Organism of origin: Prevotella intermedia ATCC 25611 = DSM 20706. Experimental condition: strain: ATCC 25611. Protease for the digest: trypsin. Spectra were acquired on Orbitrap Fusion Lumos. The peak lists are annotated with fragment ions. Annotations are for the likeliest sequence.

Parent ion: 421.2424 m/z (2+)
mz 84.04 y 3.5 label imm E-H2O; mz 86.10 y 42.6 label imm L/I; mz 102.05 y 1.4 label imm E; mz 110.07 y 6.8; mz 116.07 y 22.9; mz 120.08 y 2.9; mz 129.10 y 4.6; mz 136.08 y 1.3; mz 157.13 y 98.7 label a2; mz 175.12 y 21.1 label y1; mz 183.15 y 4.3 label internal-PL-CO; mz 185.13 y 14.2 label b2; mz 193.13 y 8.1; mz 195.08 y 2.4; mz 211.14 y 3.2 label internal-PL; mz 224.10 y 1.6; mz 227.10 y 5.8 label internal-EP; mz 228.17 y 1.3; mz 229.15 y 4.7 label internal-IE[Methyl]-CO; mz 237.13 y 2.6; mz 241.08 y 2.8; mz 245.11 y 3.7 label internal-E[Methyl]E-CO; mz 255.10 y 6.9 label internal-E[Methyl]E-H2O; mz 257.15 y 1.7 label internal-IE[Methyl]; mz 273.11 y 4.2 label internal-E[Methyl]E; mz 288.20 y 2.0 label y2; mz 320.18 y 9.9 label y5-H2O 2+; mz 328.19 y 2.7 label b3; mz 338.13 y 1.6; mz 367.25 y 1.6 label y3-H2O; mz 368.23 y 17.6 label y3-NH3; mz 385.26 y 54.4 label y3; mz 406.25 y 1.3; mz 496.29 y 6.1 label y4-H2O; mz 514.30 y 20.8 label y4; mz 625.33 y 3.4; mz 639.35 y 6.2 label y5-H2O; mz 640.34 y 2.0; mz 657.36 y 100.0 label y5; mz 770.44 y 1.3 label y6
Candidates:
* AIE[Methyl]EPLR - probable
Calculated mass: 840.4705 Da
Stretches of unproven order: none